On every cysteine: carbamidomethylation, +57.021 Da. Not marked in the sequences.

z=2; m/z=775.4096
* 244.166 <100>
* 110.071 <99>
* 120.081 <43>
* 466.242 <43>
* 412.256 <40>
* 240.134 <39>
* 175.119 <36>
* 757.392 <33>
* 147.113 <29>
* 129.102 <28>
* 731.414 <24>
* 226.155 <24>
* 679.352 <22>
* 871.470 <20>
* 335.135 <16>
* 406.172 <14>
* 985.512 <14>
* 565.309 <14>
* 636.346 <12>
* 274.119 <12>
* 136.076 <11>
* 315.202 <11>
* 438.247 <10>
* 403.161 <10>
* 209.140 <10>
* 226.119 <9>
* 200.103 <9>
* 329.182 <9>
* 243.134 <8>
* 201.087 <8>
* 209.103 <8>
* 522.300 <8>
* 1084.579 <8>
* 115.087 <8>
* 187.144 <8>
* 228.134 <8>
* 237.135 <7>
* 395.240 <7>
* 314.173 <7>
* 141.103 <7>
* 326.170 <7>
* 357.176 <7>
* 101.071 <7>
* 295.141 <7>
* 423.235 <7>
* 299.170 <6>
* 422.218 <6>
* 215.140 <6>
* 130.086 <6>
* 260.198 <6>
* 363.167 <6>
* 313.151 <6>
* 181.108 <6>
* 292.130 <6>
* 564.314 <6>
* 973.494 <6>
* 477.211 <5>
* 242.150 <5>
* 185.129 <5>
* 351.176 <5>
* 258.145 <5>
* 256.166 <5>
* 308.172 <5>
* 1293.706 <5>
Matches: {"(+43.01)-TLAHVNPQSFPAPK": "99%"}
PTMs: carbamylation on the N-terminus; Error: -0.1 ppm; Intensity explained: 71%; Bonds covered: 9 of 13; Measured neutral mass: 1548.805 Da; Residues whose order the peaks leave open: T1-L2, P7-F10
Peak identities: y1 = 147.113; y2 = 244.166; y3 = 315.202; y4 = 412.256; y8 = 871.470; y9 = 985.512; y10 = 1084.579; b2 = 258.145; b3 = 329.182; b4 = 466.242; b5 = 565.309; b6 = 679.352; y1-H2O = 129.102; y1-NH3 = 130.086; y2-H2O = 226.155; y7-NH3 = 757.392; b2-H2O = 240.134; b9-H2O = 973.494; a4 = 438.247; AH-CO internal = 181.108; LA internal = 185.129; AH internal = 209.103; HV-CO internal = 209.140; PQ internal = 226.119; HV internal = 237.135; PQS-H2O internal = 295.141; AHV internal = 308.172; PQS internal = 313.151; HVN internal = 351.176; QSF internal = 363.167; AHVN internal = 422.218; Q immonium = 101.071; H immonium = 110.071; F immonium = 120.081

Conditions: The sample was obtained from Homo sapiens. Recorded for this sample: clinical group: histologically normal; time: adult; material: monocytes; extract: basic reversed-phase peptide fractionation; method: basic reversed-phase fractionation, LTQ Orbitrap Velos; fraction: 13. The experiment used HCD for fragmentation.